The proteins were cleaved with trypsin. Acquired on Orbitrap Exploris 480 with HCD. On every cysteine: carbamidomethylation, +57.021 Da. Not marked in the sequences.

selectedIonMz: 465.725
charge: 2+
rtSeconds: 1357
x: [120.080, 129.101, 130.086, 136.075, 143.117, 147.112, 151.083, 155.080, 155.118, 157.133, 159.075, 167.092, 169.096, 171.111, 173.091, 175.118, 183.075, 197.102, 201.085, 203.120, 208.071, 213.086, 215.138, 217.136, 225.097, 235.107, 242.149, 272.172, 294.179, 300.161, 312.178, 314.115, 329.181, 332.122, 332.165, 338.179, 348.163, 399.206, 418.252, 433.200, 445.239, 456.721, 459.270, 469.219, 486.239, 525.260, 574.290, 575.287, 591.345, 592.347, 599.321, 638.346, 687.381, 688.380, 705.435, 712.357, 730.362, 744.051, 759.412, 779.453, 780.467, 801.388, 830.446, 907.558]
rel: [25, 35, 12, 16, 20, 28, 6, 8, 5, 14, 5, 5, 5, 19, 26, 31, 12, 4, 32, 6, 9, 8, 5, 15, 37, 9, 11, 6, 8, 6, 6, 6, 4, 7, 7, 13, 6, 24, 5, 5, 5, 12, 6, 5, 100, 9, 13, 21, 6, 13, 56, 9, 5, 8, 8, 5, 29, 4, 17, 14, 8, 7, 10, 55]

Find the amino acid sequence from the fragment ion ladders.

The uncharged mass of the precursor at m/z 465.725 (2+) is 929.435 Da.

y ions: C-terminus first, starting mass water plus a proton (19.018):
y1 175.118: +156.100 = R
y2 312.178: +137.060 = H
y3 399.206: +87.028 = S
y4 486.239: +87.033 = S
y5 599.321: +113.082 = L/I
y6 730.362: +131.041 = M
y7 801.388: +71.026 = A
Final y -> MH+: 129.05 = E

Here is the b series, read from the N-terminus and starting from a proton (1.007):
b2 201.085: +200.078 = maybe A + E; order not shown
b3 332.122: +131.037 = M

With a calculated mass of 929.439 Da, EAMISSHR is the matched peptide. These steps cannot tell L from I.

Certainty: 99%
Peaks accounted for:
a2	173.09
y1	175.12
b2-H2O	183.08
b2	201.09
y4-NH3 2+	235.11
y5 2+	300.16
y2	312.18
b3-H2O	314.12
b3	332.12
y3	399.21
parent-H2O 2+	456.72
y4-NH3	469.22
y4	486.24
y5	599.32
y6-H2O	712.36
y6	730.36
y7	801.39